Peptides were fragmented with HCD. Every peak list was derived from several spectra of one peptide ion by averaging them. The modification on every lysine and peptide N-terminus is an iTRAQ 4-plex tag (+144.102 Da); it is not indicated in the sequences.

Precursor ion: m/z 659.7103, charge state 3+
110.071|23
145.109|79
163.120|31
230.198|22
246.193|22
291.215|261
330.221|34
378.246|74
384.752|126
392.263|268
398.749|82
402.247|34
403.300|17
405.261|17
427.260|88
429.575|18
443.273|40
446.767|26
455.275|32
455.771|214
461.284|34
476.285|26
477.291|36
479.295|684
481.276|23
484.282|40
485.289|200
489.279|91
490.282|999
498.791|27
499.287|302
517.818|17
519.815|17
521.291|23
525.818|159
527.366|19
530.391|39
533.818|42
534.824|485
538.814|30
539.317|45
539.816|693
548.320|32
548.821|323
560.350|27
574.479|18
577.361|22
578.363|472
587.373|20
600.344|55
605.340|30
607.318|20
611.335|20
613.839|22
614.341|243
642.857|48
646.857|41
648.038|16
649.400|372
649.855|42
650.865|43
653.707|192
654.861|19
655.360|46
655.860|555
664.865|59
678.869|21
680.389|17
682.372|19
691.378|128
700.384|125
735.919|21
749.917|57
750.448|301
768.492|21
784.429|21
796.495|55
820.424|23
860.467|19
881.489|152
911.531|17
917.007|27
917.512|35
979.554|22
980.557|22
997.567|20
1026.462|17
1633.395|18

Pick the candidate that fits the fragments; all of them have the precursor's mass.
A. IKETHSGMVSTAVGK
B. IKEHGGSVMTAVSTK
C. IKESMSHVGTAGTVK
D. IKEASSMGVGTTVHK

It's B: IKEHGGSVMTAVSTK. Matches among the b and y ions: 5 for A, 22 for B, 4 for C and 5 for D.

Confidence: 99%
Fragment assignments: H immonium (110.071) | cleaved tag (145.109) | a(1) (230.198) | y(1) (291.215) | b(3)(2+) (330.221) | y(2) (392.263) | b(4)(2+) (398.749) | internal KE (402.247) | b(5)(2+) (427.260) | b(6)-18(2+) (446.767) | b(6)(2+) (455.771) | y(3)-18 (461.284) | y(3) (479.295) | b(7)-18(2+) (490.282) | b(7)(2+) (499.287) | b(2) (530.391) | b(8)-18(2+) (539.816) | b(8)(2+) (548.821) | y(4)-18 (560.350) | y(4) (578.363) | b(9)-18(2+) (605.340) | b(9)(2+) (614.341) | y(5) (649.400) | p-18(3+) (653.707) | b(10)-18(2+) (655.860) | b(10)(2+) (664.865) | b(11)-18(2+) (691.378) | b(11)(2+) (700.384) | b(12)(2+) (749.917) | y(6) (750.448) | a(4) (768.492) | b(13)-18(2+) (784.429) | b(4) (796.495) | y(14)(2+) (860.467) | y(7) (881.489) | b(7)-18 (979.554) | y(8) (980.557) | b(7) (997.567)